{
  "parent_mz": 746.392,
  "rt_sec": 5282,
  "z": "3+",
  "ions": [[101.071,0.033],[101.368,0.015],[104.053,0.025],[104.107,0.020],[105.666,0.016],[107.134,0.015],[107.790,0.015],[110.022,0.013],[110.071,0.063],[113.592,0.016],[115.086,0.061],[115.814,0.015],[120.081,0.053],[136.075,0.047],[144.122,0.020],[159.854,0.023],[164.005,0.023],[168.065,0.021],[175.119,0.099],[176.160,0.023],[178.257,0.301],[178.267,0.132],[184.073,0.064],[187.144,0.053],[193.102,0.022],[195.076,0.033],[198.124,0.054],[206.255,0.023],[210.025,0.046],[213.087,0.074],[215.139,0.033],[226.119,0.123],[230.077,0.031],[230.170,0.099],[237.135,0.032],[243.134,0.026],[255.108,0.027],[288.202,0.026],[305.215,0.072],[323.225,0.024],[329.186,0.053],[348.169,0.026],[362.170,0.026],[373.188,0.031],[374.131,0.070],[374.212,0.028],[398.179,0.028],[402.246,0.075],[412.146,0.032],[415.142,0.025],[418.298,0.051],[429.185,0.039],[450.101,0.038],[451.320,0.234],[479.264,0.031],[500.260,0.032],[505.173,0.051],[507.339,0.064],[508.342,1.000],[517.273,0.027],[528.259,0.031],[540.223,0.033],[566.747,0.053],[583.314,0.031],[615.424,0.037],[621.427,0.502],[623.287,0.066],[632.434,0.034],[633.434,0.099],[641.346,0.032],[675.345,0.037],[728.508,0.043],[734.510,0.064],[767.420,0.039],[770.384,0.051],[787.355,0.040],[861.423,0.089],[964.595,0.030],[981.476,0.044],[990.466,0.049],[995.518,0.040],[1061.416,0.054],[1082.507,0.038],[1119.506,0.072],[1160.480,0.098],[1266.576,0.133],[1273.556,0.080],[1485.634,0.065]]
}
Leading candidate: GSNDMQYQHVIETLIGK[TMTpro], probability 99%
PTMs: a TMTpro tag on K17; Matched intensity: 47%; Backbone bonds with an ion: 9 of 16; Protein match: T-complex protein 1 subunit epsilon (Cct5, P80316); Position in protein: 497-513; Residues whose order the peaks leave open: G1-D4, Q6-H9, E12-T13
Annotated peaks:
m/z 508.342: y2+
m/z 621.427: y3+
m/z 451.320: y1+
m/z 1160.480: b10+
m/z 1273.556: b11+
m/z 305.215: cleaved tag
m/z 374.131: b4+
m/z 1485.634: b13-H2O+
m/z 734.510: y4+
m/z 110.071: imm. H
m/z 1061.416: b9+
m/z 187.144: int. TL-CO
m/z 505.173: b5+
m/z 136.075: imm. Y
m/z 215.139: int. TL
m/z 101.071: imm. Q
m/z 237.135: int. HV
m/z 528.259: int. YQHV
m/z 230.077: int. ND
m/z 479.264: int. HVIE
m/z 964.595: y6+
m/z 243.134: int. IE
m/z 104.053: imm. M

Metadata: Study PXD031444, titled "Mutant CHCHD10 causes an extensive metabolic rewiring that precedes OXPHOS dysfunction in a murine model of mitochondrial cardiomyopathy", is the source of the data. The sample was prepared from Mus musculus. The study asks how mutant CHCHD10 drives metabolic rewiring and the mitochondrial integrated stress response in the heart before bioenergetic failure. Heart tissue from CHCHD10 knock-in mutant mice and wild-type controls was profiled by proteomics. Conditions of this sample: material: heart. Enzyme used for proteolysis: trypsin. Mass spectrometer Orbitrap Fusion Lumos, fragmentation HCD.